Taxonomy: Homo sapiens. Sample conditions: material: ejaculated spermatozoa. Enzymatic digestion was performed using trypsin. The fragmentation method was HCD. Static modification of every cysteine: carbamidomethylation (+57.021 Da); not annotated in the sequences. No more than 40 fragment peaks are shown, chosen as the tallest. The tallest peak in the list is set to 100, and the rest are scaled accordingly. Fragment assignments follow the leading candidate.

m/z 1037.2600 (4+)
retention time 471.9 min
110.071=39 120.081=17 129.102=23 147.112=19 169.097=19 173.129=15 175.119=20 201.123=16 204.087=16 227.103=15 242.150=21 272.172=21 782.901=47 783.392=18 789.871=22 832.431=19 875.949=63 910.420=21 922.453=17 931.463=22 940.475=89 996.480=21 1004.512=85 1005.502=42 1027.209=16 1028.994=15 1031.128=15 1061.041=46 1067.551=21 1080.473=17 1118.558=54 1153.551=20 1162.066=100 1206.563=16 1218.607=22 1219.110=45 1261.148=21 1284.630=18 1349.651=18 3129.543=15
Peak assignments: y1 at 175.12; y14++ at 782.90; y15++ at 832.43; y16++ at 875.95; y17++ at 940.48; y18++ at 1004.51; y19++ at 1061.04; y20++ at 1118.56; y21++ at 1162.07; y22++ at 1218.61; b15++ at 789.87; y17-H2O++ at 931.46; y21-NH3++ at 1153.55; b2-H2O at 169.10; LS-CO internal at 173.13; LS internal at 201.12; EP internal at 227.10; LQ internal at 242.15; imm(H) at 110.07; y22++ 13C at 1219.11
What it could be: {"VSADGSQEPTHDILQMLSDLQESVASSRPQEVSAYLTR with an M+1 precursor": 0.90}
Monoisotopic mass: 4144.0019 Da
Matched intensity: 67%
Source protein: Armadillo repeat-containing protein 6 (ARMC6, Q6NXE6)
Taxon: Homo sapiens
Order not fixed by the main ion series: V1-Q15, A25-T37